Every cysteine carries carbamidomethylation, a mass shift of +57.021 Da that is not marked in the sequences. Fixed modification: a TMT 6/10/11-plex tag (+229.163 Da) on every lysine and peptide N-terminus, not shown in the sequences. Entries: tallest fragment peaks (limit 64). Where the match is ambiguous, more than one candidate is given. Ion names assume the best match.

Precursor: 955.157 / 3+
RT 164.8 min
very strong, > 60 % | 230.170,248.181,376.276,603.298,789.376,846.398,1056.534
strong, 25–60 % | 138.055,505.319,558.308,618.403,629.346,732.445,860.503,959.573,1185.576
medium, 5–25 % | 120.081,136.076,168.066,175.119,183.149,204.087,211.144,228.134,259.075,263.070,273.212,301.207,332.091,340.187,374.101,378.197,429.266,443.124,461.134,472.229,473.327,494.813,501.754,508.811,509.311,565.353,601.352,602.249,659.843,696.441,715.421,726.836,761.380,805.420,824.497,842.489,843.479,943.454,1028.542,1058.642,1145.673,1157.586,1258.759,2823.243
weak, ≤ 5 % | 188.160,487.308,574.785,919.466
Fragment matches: PL-CO internal 183.149, PL internal 211.144, VQ internal 228.134, tag ion 230.170, M[+15.9949]D internal 263.070, a1 273.212, b1 301.207, PLE internal 340.187, y1 376.276, b2 429.266, y2-H2O 487.308, y2 505.319, b3 558.308, a4 601.352, PLEM[+15.9949]D internal 602.249, y3 618.403, b4 629.346, y4-NH3 715.421, y4 732.445, a5 761.380, b5 789.376, y5-H2O 842.489, y5-NH3 843.479, b6 846.398, y5 860.503, b7 943.454, y6 959.573, a8 1028.542, b8 1056.534, y7 1058.642, y8 1145.673, a9 1157.586, b9 1185.576, y9 1258.759
First choice: AQEACGPLEM[+15.9949]DSALSVVQNLEK (99%)
PTMs: oxidation on M10; Elemental formula: C115[13C]8H205N29[15N]2O42S2; Monoisotopic mass: 2862.4509 Da; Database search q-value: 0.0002; Taxon: Homo sapiens; Observed mass: 2862.449 Da; Stretches of unproven order: M10-A13

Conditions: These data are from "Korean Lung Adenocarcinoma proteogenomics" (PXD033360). The origin of the sample is Homo sapiens. Recorded for this sample: material: lung tissue; clinical group: never-smoker lung adenocarcinoma without EGFR or ALK alteration; extract: tryptic peptides, high-pH reversed-phase fraction, global proteome; fraction: 1. The sample was digested using trypsin. Note that the data were acquired on Q Exactive with HCD fragmentation.